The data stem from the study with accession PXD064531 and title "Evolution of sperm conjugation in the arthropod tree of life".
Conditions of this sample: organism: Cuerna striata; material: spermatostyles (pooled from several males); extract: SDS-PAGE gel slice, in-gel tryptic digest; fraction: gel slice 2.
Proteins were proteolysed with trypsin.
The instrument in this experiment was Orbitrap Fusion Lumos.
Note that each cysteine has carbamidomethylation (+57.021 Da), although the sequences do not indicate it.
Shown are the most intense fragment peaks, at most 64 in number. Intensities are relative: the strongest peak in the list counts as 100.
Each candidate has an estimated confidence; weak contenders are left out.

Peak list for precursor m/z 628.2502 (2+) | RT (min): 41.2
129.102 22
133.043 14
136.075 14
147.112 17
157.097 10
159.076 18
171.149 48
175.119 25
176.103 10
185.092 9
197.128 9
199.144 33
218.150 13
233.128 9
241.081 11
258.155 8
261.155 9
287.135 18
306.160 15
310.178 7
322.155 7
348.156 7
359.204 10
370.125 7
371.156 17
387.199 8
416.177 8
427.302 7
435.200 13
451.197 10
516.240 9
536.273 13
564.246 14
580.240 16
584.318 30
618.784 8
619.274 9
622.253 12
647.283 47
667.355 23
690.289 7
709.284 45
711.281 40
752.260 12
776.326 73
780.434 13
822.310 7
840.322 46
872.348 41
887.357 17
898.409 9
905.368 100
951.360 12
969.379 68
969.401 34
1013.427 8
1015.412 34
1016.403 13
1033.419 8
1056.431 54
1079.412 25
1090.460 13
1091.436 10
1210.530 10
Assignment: TGQEEMEEM[Oxidation]R
How sure: likely, 75%
Not ruled out: TGQEEM[Oxidation]EEMR (long shot, 25%)
Observed mass: 1254.486 Da
Peak labels (best match):
b2	159.076
y1	175.119
y2-CH4SO	258.155
b3	287.135
y2	322.155
y3-CH4SO	387.199
b4	416.177
y3	451.197
y4-CH4SO	516.240
y4	580.240
y5-CH4SO	647.283
y5	711.281
y6-CH4SO	776.326
y6-H2O	822.310
y6	840.322
y7-CH4SO	905.368
y7-H2O	951.360
y8-CH4SO	1033.419
y8-H2O	1079.412
Looks chimeric with: VVSPYSCEDAK, 2+, precursor 627.79. Ions: y1 147.112, b2 199.144, y2 218.150, y5 622.253, y6 709.284, y7 872.348, y8 969.401, y9 1056.431